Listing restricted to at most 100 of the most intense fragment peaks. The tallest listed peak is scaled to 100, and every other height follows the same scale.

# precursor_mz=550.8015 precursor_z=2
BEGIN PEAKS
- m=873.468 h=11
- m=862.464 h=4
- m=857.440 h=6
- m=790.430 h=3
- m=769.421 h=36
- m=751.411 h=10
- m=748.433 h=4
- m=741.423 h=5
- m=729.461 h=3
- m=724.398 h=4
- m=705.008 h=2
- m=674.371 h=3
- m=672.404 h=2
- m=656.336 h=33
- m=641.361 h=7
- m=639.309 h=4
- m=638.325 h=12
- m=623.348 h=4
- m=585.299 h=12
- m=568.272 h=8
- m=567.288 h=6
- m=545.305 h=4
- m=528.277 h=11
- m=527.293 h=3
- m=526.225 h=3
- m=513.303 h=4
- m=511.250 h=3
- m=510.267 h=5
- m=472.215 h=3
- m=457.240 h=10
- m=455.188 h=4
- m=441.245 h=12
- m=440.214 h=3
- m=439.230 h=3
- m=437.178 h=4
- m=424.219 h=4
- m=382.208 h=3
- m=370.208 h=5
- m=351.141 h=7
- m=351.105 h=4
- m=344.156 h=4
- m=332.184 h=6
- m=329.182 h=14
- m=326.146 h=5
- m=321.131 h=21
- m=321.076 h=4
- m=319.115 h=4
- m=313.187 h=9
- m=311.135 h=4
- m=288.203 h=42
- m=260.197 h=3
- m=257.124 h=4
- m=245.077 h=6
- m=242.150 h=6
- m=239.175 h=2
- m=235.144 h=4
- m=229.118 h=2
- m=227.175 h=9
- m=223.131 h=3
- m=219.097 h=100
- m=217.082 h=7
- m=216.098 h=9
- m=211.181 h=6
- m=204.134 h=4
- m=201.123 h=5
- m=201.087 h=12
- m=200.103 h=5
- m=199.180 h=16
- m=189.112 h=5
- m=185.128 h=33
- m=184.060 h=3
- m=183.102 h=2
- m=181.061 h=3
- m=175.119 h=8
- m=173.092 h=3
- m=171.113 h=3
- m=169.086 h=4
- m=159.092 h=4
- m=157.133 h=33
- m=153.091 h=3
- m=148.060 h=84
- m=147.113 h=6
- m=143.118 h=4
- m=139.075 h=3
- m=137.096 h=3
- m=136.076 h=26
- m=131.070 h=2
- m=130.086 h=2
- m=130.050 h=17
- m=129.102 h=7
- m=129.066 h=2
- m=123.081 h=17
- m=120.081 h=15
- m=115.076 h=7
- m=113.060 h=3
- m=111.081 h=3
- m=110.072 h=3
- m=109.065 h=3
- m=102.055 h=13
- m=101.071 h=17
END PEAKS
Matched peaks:
101.071,immonium Q
102.055,immonium E
129.066,internal-GA
130.050,y1-H2O
148.060,y1
157.133,a2
185.128,b2
199.180,internal-II-CO
201.087,y2-H2O
216.098,internal-SQ
219.097,y2
227.175,internal-II
242.150,internal-LQ
257.124,internal-QGA
313.187,b3
329.182,internal-SQI
332.184,y3
344.156,internal-QGAS
370.208,b4
424.219,b5-NH3
441.245,b5
510.267,b6-H2O
511.250,b6-NH3
528.277,b6
638.325,b7-H2O
639.309,b7-NH3
656.336,b7
741.423,a8
751.411,b8-H2O
769.421,b8
What it could be:
  ALQGASQIIAE (prob. 0.99)
Modified residues: none
Chemical formula: C47H81N13O17
Calculated mass: 1099.5873 Da
Bonds covered: 9 of 10
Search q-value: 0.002
Source protein: Dynamin-1-like protein (DNM1L, O00429)
Organism: Homo sapiens
Neutral mass: 1099.588 Da
Cleavage: one end was not made by the enzyme
Order not fixed by the main ion series: A1-L2

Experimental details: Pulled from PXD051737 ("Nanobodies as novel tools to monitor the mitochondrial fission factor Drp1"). Species: Homo sapiens. Sample conditions: strain: U2OS; material: cell lysate pull-down (bound fraction); extract: nanotrap immunoprecipitation. Digest: trypsin. The measurements were made on Q Exactive HF. Fragment peaks have been charge-reduced to 1+ wherever their charge could be determined.